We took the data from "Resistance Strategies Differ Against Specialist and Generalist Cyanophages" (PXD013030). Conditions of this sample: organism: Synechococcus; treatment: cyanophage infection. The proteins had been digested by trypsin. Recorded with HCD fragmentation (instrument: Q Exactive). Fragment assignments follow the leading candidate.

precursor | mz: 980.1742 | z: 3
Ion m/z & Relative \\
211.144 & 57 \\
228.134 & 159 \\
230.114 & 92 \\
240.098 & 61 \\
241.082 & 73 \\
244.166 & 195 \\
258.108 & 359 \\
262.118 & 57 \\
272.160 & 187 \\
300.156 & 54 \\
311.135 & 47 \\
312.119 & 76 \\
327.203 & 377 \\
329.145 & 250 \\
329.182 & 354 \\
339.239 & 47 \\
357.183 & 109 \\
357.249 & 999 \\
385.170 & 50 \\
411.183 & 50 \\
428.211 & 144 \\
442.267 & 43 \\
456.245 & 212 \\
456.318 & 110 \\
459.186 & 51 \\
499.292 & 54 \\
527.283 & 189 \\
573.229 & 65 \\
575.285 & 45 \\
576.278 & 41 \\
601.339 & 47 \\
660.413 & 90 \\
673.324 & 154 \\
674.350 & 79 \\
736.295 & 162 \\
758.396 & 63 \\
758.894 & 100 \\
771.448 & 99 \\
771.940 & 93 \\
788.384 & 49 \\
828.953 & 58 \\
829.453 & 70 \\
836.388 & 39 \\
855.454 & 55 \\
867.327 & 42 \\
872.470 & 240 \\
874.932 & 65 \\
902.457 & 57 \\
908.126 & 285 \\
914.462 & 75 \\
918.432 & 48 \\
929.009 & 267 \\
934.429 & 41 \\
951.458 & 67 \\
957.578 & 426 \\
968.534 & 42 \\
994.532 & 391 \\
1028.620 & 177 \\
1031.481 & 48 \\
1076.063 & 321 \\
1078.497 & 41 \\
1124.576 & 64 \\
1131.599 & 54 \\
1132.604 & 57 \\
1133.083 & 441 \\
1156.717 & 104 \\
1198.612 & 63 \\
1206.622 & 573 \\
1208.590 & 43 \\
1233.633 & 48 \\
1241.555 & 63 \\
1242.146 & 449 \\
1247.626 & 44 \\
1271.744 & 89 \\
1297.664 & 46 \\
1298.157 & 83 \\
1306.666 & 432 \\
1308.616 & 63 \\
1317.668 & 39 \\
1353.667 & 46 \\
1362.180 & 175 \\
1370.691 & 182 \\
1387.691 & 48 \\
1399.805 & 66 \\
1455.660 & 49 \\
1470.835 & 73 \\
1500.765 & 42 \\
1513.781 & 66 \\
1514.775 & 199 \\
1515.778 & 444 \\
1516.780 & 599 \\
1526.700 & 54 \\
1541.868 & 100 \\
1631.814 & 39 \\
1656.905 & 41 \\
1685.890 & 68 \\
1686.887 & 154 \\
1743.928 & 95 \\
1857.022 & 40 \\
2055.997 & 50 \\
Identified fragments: 357.249 -> y_3 +PLK, 456.318 -> y_4 +V, 660.413 -> y_6 +GF, 957.578 -> y_9 +PSL, 1028.620 -> y_10 +A, 1156.717 -> y_11 +K, 1271.744 -> y_12 +D, 1399.805 -> y_13 +Q, 1470.835 -> y_14 +A, 1541.868 -> y_15 +A, 771.448 -> y_15^2, 1656.905 -> y_16 +D, 828.953 -> y_16^2, 1743.928 -> y_17 +S, 872.470 -> y_17^2, 1857.022 -> y_18 +L, 929.009 -> y_18^2, 994.532 -> y_19^2 +M, 1076.063 -> y_20^2 +Y, 1133.083 -> y_21^2 +N, 1206.622 -> y_22^2 +F, 1242.146 -> y_23^2 +A, 1306.666 -> y_24^2 +E, 1370.691 -> y_25^2 +Q, 327.203 -> b_3 +VVQ, 456.245 -> b_4 +E, 527.283 -> b_5 +A, 674.350 -> b_6 +F, 788.384 -> b_7 +N, 951.458 -> b_8 +Y, 339.239 -> y_3-H2O, 1124.576 -> y_21-NH3^2, 1233.633 -> y_23-NH3^2, 1297.664 -> y_24-H2O^2, 1298.157 -> y_24-NH3^2, 1362.180 -> y_25-NH3^2, 934.429 -> b_8-NH3, 1031.481 -> b_19-NH3^2, 1387.691 -> b_26-H2O^2, 499.292 -> a_5, 211.144 -> int PL, 228.134 -> int VQ, 230.114 -> int QE-CO, 240.098 -> int QE-H2O, 258.108 -> int QE, 262.118 -> int FN, 311.135 -> int QEA-H2O, 329.145 -> int QEA, 601.339 -> int PSLGFV, 829.453 -> y_16^2+i
Likeliest peptide: VVQEAFNYMLSDAAQDKAPSLGFVPLK - confident, 99%
Molecular formula: C134H208N32O40S | Theoretical neutral mass: 2937.4946 Da | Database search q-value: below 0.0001